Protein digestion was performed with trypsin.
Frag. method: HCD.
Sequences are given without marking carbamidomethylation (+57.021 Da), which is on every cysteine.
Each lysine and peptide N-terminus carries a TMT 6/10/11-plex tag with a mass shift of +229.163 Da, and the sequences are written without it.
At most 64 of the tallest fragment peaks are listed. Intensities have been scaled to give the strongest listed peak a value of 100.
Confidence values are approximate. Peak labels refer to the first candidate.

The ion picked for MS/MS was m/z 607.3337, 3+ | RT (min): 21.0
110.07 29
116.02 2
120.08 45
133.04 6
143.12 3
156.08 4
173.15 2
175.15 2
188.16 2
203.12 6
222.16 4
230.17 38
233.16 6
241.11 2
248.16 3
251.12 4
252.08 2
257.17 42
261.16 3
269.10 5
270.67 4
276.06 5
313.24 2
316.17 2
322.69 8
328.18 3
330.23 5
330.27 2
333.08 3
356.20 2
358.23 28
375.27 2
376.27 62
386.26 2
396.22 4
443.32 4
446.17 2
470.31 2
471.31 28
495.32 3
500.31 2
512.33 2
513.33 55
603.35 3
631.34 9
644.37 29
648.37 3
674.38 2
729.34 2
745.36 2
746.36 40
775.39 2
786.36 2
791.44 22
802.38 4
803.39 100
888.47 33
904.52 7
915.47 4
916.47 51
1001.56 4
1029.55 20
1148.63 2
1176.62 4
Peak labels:
  376.27 y(1) +K
  513.33 y(2) +H
  257.17 y(2) 2+
  644.37 y(3) +M
  322.69 y(3) 2+
  791.44 y(4) +F
  396.22 y(4) 2+
  904.52 y(5) +L
  358.23 b(1) +Q
  471.31 b(2) +I
  631.34 b(3) +C
  746.36 b(4) +D
  803.39 b(5) +G
  916.47 b(6) +I
  1029.55 b(7) +L
  1176.62 b(8) +F
  495.32 y(2)-H2O
  729.34 b(4)-NH3
  786.36 b(5)-NH3
  330.23 a(1)
  443.32 a(2)
  603.35 a(3)
  775.39 a(5)
  888.47 a(6)
  1001.56 a(7)
  1148.63 a(8)
  233.16 int. LF-CO
  241.11 int. MH-CO
  261.16 int. LF
  269.10 int. MH
  276.06 int. CD
  333.08 int. CDG
  446.17 int. ICDG
  110.07 imm(H)
  120.08 imm(F)
  133.04 imm(C(cam))
  230.17 intact tag
Possible identities:
1. QICDGILFMHK (prob. 0.99)
Modifications: only the fixed ones
Molecular formula: C76[13C]8H136N18[15N]2O20S2
Calculated mass: 1818.9890 Da
Mass error: -5.4 ppm
Neutral mass: 1818.979 Da
Order not fixed by the main ion series: none